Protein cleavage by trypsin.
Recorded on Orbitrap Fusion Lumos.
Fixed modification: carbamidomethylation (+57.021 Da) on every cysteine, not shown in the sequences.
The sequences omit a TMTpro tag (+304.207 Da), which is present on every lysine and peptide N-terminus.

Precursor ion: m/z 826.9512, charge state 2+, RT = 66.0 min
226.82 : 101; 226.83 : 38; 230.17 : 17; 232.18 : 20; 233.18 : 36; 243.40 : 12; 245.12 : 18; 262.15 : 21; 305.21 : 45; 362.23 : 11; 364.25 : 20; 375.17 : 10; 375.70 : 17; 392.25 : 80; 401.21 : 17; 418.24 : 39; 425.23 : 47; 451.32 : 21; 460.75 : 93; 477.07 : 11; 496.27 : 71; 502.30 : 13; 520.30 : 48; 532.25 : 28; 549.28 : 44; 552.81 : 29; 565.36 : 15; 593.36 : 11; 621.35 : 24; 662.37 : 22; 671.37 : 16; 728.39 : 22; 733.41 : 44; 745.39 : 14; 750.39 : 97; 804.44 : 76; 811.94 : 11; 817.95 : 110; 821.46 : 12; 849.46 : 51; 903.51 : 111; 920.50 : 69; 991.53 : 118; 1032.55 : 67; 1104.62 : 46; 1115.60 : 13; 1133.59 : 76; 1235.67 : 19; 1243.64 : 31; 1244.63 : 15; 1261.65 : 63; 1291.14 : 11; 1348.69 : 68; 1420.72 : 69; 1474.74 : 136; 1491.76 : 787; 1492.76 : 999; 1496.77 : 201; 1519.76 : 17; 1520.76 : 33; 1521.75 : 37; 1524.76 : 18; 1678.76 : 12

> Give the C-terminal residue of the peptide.
Arginine (R)

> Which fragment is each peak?
991.53: b7, 903.51: y9, 817.95: prec-H2O++, 750.39: b4, 392.25: b1, 1133.59: y11, 804.44: y8, 920.50: b6, 1032.55: y10, 1261.65: y12, 849.46: b5, 520.30: b2, 1104.62: b8, 305.21: tag ion, 549.28: y5, 733.41: y7, 418.24: y4, 1243.64: y12-H2O, 532.25: y5-NH3, 621.35: b3, 662.37: y6, 262.15: y2, 364.25: a1, 1235.67: b9, 245.12: y2-NH3, 401.21: y4-NH3, 1244.63: y12-NH3, 502.30: b2-H2O, 1115.60: y11-H2O, 593.36: a3, 375.17: int MGVS

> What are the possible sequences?
SQTEVAAIMGVSR, 0.99